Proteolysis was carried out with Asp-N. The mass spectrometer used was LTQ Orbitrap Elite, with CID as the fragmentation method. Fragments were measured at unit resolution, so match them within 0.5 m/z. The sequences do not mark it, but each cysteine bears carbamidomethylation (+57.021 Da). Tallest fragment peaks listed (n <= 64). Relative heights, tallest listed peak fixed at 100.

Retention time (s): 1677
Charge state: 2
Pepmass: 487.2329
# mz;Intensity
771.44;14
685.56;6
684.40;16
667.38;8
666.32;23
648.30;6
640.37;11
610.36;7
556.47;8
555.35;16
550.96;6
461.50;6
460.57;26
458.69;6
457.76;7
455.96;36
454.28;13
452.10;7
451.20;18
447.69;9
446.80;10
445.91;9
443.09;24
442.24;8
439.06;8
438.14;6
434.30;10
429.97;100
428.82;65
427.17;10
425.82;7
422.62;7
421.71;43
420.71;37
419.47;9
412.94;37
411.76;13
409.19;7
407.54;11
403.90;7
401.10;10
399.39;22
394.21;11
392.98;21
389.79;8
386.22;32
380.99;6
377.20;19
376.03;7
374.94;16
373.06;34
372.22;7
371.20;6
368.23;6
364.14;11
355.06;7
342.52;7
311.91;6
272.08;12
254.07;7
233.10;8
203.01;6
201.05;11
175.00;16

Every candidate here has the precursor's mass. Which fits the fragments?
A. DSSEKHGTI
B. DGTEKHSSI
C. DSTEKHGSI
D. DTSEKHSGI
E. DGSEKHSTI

The answer is A. The b and y ions that match come to 12 for A, 4 for B, 6 for C, 4 for D and 5 for E.

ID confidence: 99%
Fragment ions:
175.00,a2
203.01,b2
233.10,y2
272.08,b3-H2O
386.22,y7^2
401.10,b4-H2O
409.19,y4-H2O
421.71,b8^2
427.17,y4
429.97,y8^2
555.35,y5
556.47,y5+i
666.32,b6-H2O or y6-H2O
684.40,y6 or b6
771.44,y7